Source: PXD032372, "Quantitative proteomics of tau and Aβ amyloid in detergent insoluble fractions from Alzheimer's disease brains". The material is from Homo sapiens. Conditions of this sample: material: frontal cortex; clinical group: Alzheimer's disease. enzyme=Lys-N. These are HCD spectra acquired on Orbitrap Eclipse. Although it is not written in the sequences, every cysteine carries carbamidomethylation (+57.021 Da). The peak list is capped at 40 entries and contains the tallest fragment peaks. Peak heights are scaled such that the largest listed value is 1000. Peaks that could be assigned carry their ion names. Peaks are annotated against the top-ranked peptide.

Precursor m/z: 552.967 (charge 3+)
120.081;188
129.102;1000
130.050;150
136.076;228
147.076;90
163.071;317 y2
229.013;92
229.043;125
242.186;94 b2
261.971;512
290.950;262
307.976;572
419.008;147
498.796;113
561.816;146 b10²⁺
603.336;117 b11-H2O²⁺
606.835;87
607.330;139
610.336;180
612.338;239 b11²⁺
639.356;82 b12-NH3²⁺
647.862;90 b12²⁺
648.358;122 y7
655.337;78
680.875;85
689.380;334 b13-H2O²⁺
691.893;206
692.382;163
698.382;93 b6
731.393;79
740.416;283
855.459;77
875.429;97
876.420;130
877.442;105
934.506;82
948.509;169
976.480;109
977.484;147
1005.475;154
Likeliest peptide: KLQDRGPDVLTATVSG, 90%
Elemental formula: C70H121N21O25 | Explained intensity: 22% | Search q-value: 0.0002 | Protein: Inter-alpha-trypsin inhibitor heavy chain H4 (ITIH4, Q14624) | Position in protein: 496-511 | Species: Homo sapiens | Neutral mass: 1655.879 Da | Order not fixed by the main ion series: K1-L2, Q3-G6, P7-V9, T13-V14, S15-G16